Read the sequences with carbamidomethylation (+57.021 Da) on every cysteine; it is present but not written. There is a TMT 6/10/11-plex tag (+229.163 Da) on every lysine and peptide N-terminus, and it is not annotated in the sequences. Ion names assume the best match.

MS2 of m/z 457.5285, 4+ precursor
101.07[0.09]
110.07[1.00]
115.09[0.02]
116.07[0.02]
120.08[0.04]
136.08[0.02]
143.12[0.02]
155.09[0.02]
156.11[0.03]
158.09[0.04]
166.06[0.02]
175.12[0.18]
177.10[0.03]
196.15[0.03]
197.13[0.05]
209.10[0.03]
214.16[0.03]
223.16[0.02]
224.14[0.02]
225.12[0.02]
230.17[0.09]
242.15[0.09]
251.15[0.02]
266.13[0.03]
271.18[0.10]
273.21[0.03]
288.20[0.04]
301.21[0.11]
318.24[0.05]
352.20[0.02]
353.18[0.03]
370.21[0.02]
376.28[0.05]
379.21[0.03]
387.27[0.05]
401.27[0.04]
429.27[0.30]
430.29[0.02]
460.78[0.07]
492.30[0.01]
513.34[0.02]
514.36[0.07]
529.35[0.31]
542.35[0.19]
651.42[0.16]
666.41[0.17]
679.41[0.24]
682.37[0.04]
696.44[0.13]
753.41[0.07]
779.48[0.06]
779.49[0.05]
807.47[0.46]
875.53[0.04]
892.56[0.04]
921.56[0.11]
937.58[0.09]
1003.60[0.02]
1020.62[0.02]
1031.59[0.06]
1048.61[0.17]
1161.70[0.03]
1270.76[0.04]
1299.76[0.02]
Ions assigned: y1 +R at 175.12; y2 +L at 288.20; y3 +V at 387.27; y5 +AA at 529.35; y6 +H at 666.41; y7 +L at 779.49; b1 +A at 301.21; b2 +Q at 429.27; b3 +L at 542.35; b4 +H at 679.41; b5 +Q at 807.47; b6²⁺ +L at 460.78; b7 +Q at 1048.61; b8 +L at 1161.70; y1-NH3 at 158.09; y2-NH3 at 271.18; b7-NH3 at 1031.59; a1 at 273.21; a2 at 401.27; a3 at 514.36; a4 at 651.42; a5 at 779.48; a7 at 1020.62; internal HA at 209.10; internal QL-CO at 214.16; internal LH-CO at 223.16; internal QL at 242.15; internal LH at 251.15; internal HQ at 266.13; internal QLQ at 370.21; internal QLH at 379.21; internal LHQL at 492.30; immonium Q at 101.07; immonium H at 110.07; whole tag at 230.17
ID: AQLHQLQLHAAVLR
Conf.: 99%
PTMs: only the fixed ones; Molecular formula: C79[13C]4H140N25[15N]O20; Monoisotopic mass: 1826.0842 Da; Explained intensity: 80%; Protein: V-type proton ATPase 116 kDa subunit a 3 (TCIRG1, Q13488); Location: 120-133; Organism: Homo sapiens; Observed mass: 1826.085 Da; Order taken from the database: none

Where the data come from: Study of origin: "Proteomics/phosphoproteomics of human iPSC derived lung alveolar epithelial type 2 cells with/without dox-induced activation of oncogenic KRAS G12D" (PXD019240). The biological source of the sample is Homo sapiens. Experimental condition: strain: iPSC line with NKX2-1 GFP and SFTPC tdTomato reporters; material: iPSC-derived alveolar epithelial type 2 cells; genotype: doxycycline-inducible KRAS G12D in AAVS1; extract: whole proteome; tmt mix: doxycycline vs vehicle. Digestion: trypsin. For these measurements the instrument was Q Exactive HF-X. Note that fragments of known charge are reported as if singly charged.